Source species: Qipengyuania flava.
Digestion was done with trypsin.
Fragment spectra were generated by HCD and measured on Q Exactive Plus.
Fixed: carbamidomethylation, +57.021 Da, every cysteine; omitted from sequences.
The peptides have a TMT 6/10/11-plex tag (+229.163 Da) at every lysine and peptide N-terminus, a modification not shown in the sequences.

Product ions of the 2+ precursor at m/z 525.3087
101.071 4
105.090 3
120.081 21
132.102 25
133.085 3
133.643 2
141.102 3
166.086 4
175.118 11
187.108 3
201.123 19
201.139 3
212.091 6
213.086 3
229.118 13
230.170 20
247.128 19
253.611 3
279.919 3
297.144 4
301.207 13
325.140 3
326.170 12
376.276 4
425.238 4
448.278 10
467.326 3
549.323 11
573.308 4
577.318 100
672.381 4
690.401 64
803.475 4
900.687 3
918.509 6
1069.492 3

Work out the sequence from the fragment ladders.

The precursor, m/z 525.3087 with charge state 2+, has neutral mass 1048.603 Da.

With a proton (1.007) as the starting point, the b ladder from the N-terminus reads:
b1 301.207: +300.200 = A with the terminal +229.16
b2 448.278: +147.071 = F
b3 577.318: +129.040 = E
b4 690.401: +113.083 = L/I
b6 918.509: +228.108 = possibly D + L/I, or E + V, or M + P
Remainder from the last b ion to MH+ minus water: 113.09 = L/I

Sequence with mass gaps: AFEL[228.108 Da]L. L stands for leucine or isoleucine, which have the same mass.

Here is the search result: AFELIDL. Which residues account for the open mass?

228.108 Da is ID, whose residues add up to 228.111.
Peptide mass: 1048.601 Da (calculated).

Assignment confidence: 0.99
Peak assignments: 120.081 = immonium F; 132.102 = y1; 229.118 = y2-H2O; 230.170 = cleaved tag; 247.128 = y2; 301.207 = b1; 448.278 = b2; 549.323 = a3; 577.318 = b3; 690.401 = b4; 918.509 = b6